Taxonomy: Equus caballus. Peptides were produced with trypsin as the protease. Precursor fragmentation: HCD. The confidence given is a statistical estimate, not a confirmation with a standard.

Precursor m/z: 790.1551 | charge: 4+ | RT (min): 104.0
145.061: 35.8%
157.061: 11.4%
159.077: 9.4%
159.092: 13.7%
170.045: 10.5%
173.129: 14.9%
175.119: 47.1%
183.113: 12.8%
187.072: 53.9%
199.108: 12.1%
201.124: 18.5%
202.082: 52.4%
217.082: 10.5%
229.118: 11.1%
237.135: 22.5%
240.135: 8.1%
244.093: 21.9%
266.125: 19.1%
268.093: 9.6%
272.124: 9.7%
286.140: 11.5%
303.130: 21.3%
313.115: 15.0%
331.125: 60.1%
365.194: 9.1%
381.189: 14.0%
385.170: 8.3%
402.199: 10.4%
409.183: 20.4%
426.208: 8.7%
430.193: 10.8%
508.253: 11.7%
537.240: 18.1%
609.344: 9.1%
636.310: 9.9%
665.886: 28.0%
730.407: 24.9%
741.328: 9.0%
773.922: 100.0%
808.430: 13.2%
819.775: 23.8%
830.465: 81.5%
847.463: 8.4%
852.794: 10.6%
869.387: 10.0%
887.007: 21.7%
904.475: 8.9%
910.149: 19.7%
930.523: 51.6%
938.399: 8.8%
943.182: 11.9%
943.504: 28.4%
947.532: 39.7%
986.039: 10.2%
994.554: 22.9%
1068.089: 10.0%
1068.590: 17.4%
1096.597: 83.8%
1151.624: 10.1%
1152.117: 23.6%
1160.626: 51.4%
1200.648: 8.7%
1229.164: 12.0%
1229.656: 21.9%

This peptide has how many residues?
29 residues long.

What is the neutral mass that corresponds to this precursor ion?
Multiplying (m/z − 1.00728) by 4 gives a neutral mass of 3156.591 Da.

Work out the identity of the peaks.
175.119 (y_1 +R), 947.532 (y_8), 609.344 (y_10++ +NR), 665.886 (y_11++ +I), 730.407 (y_12++ +E), 773.922 (y_13++ +S), 830.465 (y_14++ +L), 887.007 (y_15++ +L), 930.523 (y_16++ +S), 994.554 (y_17++ +Q), 1068.089 (y_18++ +F), 1096.597 (y_19++ +G), 1160.626 (y_20++ +Q), 1229.164 (y_21++ +H), 819.775 (y_21+++), 852.794 (y_22+++ +V), 910.149 (y_24+++ +GD), 145.061 (b_2 +SG), 202.082 (b_3 +G), 331.125 (b_4 +E), 430.193 (b_5 +V), 1200.648 (y_10-NH3), 986.039 (y_17-NH3++), 1151.624 (y_20-H2O++), 1152.117 (y_20-NH3++), 313.115 (b_4-H2O), 303.130 (a_4), 402.199 (a_5), 159.077 (internal GT), 173.129 (internal SL-CO), 183.113 (internal SL-H2O), 187.072 (internal GE), 201.124 (internal SL), 217.082 (internal SE), 229.118 (internal EV), 237.135 (internal VH), 244.093 (internal GGE), 266.125 (internal HQ), 272.124 (internal VGD), 286.140 (internal GEV), 365.194 (internal VHQ), 409.183 (internal GDVH), 1068.590 (y_18++ 13C), 1229.656 (y_21++ 13C)

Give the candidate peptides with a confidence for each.
SGGEVGDVHQGFQSLLSEINRPGTQYLLR (prob. 99%)

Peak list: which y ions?
y1, y8, y10, y11, y12, y13, y14, y15, y16, y17, y18, y19, y20, y21, y22 and y24.

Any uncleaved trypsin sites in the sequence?
Count: 0.

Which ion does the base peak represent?
What appears at m/z 773.922 is y_13++, namely the last 13 residues (SEINRPGTQYLLR), charge 2+.